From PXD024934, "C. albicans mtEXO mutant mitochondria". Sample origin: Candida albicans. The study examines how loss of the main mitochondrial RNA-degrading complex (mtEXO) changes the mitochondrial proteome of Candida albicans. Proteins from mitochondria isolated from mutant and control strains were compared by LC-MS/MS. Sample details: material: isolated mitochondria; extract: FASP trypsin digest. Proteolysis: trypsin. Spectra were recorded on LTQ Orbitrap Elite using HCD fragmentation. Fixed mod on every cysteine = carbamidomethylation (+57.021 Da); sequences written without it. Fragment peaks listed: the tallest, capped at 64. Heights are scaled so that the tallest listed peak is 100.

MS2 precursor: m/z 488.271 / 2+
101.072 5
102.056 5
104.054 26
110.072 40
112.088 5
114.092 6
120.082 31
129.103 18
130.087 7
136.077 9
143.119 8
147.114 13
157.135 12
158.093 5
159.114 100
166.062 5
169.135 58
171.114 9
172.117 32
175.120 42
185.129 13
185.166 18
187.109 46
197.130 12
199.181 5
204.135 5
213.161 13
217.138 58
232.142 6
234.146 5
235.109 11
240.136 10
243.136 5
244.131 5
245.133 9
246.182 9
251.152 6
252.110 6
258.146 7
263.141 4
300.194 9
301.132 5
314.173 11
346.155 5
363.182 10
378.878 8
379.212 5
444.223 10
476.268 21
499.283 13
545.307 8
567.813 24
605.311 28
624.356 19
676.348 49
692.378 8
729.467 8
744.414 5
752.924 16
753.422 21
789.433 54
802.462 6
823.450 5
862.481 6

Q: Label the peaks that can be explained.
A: y1+ +R (175.120), y2+ +G (232.142), y3+ +M (363.182), y4+ +L (476.268), y5+ +E (605.311), y6+ +A (676.348), y7+ +L (789.433), b2+ +SV (187.109), b3+ +L (300.194), y1-NH3+ (158.093), y3-NH3+ (346.155), a2+ (159.114), internal LAE (314.173), imm(E) (102.056), imm(M) (104.054), imm(R-NH3) (112.088)

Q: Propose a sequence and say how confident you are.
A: SVLAELMGR (prob. 0.99)

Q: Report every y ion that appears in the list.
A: y1, y2, y3, y4, y5, y6 and y7.